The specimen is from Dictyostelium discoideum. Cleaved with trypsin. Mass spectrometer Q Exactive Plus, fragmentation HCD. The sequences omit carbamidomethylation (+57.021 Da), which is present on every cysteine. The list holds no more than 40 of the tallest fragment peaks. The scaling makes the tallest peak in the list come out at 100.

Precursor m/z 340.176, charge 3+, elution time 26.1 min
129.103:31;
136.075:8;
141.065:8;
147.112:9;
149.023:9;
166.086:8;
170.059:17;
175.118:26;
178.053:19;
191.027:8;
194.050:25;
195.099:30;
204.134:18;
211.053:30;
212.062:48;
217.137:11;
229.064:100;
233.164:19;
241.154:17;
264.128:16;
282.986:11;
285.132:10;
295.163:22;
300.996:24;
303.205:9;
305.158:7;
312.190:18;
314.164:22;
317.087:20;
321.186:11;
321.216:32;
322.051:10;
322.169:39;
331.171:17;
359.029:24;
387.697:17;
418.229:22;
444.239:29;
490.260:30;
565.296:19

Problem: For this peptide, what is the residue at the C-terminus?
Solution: Arginine, written R.

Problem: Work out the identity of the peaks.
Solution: y4 (490.260), y7^2 (444.239), y1 (175.118), y5^2 (314.164), y6^2 (387.697), a2 (217.137), y5-H2O^2 (305.158)

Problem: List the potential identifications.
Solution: MLFHSIDR
Confidence: secure, 99%
Runners-up: -

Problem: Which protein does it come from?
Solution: Calcium-binding protein P (cbpP, P35085), residues 442 to 449.

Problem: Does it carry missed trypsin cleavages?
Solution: Zero.

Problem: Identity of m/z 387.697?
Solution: The annotation at m/z 387.697 is y6^2, which stands for the last 6 residues (FHSIDR), charge 2+.